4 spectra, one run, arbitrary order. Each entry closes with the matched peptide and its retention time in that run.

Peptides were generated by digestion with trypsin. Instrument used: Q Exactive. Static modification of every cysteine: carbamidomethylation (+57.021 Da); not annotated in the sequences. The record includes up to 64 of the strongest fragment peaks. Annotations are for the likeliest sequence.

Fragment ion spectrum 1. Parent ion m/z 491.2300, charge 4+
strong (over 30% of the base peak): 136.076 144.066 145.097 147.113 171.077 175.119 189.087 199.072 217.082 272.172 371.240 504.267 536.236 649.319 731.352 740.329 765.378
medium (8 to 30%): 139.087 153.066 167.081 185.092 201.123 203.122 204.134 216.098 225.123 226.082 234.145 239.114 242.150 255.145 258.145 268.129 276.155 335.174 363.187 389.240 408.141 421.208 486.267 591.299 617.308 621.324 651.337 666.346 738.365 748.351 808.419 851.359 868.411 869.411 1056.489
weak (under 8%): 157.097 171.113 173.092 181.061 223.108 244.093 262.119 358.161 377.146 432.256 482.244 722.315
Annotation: 136.076 -> imm Y, 175.119 -> y1, 255.145 -> y2-NH3, 272.172 -> y2, 358.161 -> int EDI, 371.240 -> y3, 408.141 -> int YED, 421.208 -> b3, 486.267 -> y4, 536.236 -> b4, 617.308 -> y5, 621.324 -> a5, 649.319 -> b5, 731.352 -> y6, 868.411 -> y7, 1056.489 -> y9
Best candidate: KYEDICPSTHNMDVPR, good
Eluted at 46.2 min

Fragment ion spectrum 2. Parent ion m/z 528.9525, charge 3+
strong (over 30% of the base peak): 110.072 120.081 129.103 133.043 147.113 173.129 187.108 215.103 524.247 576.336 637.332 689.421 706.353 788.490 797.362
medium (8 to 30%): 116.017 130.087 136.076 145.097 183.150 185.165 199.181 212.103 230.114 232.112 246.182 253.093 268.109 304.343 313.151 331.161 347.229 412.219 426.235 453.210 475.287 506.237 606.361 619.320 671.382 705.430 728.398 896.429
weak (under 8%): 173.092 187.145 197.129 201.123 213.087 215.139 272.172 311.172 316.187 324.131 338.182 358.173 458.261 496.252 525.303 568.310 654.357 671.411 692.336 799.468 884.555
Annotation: 110.072 -> imm H, 129.103 -> y1-H2O, 130.087 -> y1-NH3, 133.043 -> imm C(cam), 147.113 -> y1, 173.129 -> a2, 187.145 -> int LT-CO, 197.129 -> int LT-H2O, 201.123 -> b2, 212.103 -> int TQ-H2O, 215.139 -> int LT, 230.114 -> int TQ, 246.182 -> y2, 253.093 -> int HD, 313.151 -> int TQT-H2O, 324.131 -> int HDA, 331.161 -> int TQT, 338.182 -> b3, 347.229 -> y3, 453.210 -> b4, 458.261 -> y4-NH3, 475.287 -> y4, 496.252 -> b9-H2O++, 506.237 -> b5-H2O, 524.247 -> b5, 576.336 -> y5, 619.320 -> b6-H2O, 637.332 -> b6, 671.411 -> y6-H2O, 689.421 -> y6, 788.490 -> y7, 797.362 -> b7, 896.429 -> b8
Best candidate: SLHDALCVLTQTVK, firm
Eluted at 79.7 min

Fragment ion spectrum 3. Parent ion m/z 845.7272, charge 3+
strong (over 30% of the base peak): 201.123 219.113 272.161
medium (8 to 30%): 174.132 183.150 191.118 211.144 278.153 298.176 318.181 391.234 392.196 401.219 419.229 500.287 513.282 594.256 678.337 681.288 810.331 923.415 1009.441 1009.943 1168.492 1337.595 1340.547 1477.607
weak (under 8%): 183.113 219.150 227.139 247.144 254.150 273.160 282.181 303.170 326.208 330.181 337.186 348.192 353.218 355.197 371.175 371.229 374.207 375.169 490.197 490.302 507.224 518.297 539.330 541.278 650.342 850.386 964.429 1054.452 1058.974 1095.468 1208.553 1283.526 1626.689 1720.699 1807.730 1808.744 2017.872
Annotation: 183.113 -> b2-H2O, 183.150 -> int PI-CO, 191.118 -> int AF-CO, 201.123 -> b2, 211.144 -> int PI, 219.113 -> int AF, 219.150 -> int FV-CO, 247.144 -> int FV, 254.150 -> b3-H2O, 272.161 -> b3, 278.153 -> y2, 298.176 -> int PIS, 318.181 -> int VAF, 355.197 -> int PISG, 375.169 -> y3-NH3, 391.234 -> a4, 392.196 -> y3, 401.219 -> b4-H2O, 419.229 -> b4, 490.197 -> y4-NH3, 490.302 -> a5, 500.287 -> b5-H2O, 507.224 -> y4, 518.297 -> b5, 541.278 -> int PISGW, 594.256 -> y5, 678.337 -> int PISGWH, 681.288 -> y6, 810.331 -> y7, 923.415 -> y8, 1009.441 -> y18++, 1009.943 -> y18++ M+1, 1054.452 -> y9, 1058.974 -> y19++, 1168.492 -> y10, 1208.553 -> y22-H2O++, 1283.526 -> y11, 1340.547 -> y12, 1477.607 -> y13, 1720.699 -> y15, 1807.730 -> y16, 1808.744 -> y16 M+1, 2017.872 -> y18
Best candidate: TVAFVPISGWHGDNMLESSDNMK, firm
Eluted at 82.6 min

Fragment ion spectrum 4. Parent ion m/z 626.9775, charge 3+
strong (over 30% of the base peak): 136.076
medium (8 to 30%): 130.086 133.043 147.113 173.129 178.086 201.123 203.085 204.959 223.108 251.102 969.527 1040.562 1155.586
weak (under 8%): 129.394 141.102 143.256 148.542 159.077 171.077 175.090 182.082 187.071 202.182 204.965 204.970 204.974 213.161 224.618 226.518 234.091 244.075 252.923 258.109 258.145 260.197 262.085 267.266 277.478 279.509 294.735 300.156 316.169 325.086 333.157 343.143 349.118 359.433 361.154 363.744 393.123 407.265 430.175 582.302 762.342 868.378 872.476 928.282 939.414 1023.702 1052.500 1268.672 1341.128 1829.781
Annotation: 130.086 -> y1-NH3, 133.043 -> imm C(cam), 136.076 -> imm Y, 147.113 -> y1, 159.077 -> int DA-CO, 173.129 -> int TV-CO, 187.071 -> int DA, 201.123 -> int TV, 213.161 -> int VI, 223.108 -> a2, 234.091 -> int CT-CO, 244.075 -> int CT-H2O, 251.102 -> b2, 260.197 -> y2, 262.085 -> int CT, 300.156 -> int IDA, 343.143 -> int CTV-H2O, 349.118 -> int SCT, 361.154 -> int CTV, 393.123 -> b3-H2O, 407.265 -> y3, 872.476 -> y7, 969.527 -> y8, 1040.562 -> y9, 1155.586 -> y10, 1268.672 -> y11
Best candidate: YSCTVIDAPGHRDFIK, firm
Eluted at 52.1 min